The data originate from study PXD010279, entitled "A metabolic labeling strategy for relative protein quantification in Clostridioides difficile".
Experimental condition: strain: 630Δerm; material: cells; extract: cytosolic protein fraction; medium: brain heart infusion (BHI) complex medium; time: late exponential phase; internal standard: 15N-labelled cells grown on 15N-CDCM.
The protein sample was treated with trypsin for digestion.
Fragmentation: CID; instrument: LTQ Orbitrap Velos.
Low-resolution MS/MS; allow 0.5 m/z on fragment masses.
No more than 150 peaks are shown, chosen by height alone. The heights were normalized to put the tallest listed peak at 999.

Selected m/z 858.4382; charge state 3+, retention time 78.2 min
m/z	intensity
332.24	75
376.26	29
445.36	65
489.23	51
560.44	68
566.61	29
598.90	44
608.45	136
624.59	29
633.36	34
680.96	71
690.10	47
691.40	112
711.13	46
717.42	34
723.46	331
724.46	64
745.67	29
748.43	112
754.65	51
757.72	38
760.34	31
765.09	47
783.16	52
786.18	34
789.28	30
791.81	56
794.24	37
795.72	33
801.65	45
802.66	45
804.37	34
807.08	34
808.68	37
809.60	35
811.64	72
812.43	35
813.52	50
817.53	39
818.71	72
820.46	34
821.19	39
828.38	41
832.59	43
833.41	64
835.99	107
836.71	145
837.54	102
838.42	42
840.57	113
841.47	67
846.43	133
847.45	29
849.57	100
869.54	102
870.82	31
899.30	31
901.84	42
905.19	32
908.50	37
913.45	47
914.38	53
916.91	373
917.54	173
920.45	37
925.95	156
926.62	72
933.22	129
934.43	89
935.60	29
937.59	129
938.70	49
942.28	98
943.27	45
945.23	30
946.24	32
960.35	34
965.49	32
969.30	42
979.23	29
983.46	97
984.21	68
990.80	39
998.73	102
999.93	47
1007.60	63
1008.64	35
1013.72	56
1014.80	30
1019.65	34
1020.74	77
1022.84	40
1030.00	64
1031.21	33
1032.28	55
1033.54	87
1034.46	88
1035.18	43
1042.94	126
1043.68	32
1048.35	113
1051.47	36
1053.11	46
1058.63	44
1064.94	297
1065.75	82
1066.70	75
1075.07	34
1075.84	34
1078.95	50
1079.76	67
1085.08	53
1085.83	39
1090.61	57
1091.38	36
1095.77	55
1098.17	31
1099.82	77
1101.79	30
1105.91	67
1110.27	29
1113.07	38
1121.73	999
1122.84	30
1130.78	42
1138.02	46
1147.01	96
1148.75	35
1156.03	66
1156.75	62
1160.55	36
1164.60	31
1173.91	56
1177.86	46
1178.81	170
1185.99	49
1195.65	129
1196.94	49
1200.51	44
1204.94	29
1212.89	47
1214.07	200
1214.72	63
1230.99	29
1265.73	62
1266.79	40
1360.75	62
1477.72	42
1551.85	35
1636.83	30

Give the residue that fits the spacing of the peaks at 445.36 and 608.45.
gap=163.09; residue=tyrosine (Y); residue mass=163.06

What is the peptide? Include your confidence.
YVLIAMGSVTETIEETIDYLNAK (near certain)

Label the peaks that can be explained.
y3 at 332.24, b3 at 376.26, y4 at 445.36, b5 at 560.44, y5 at 608.45, b6 at 691.40, y6 at 723.46, y6 isotope at 724.46, b7 at 748.43, b8-H2O at 817.53, y14++ at 820.46, y7 at 836.71, b16++ at 869.54, b17-H2O++ at 916.91, b17++ at 925.95, y17-H2O++ at 933.22, y8 at 937.59, y8 isotope at 938.70, y17++ at 942.28, b18++ at 983.46, y18-H2O++ at 998.73, y19++ at 1042.94, b19++ at 1064.94, b20++ at 1121.73, b11 at 1164.60, b21++ at 1178.81, y10 at 1195.65, b22++ at 1214.07, b12 at 1265.73, b12 isotope at 1266.79, b15 at 1636.83

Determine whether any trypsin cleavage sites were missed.
The peptide contains none.

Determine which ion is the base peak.
The ion b20++ accounts for m/z 1121.73: the first 20 residues (YVLIAMGSVTETIEETIDYL), charge 2+.

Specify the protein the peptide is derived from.
Pyruvate:ferredoxin oxidoreductase (pfo, Q183B6), residues 271 to 293.

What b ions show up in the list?
b3, b5, b6, b7, b11, b12, b15, b16, b17, b18, b19, b20, b21 and b22.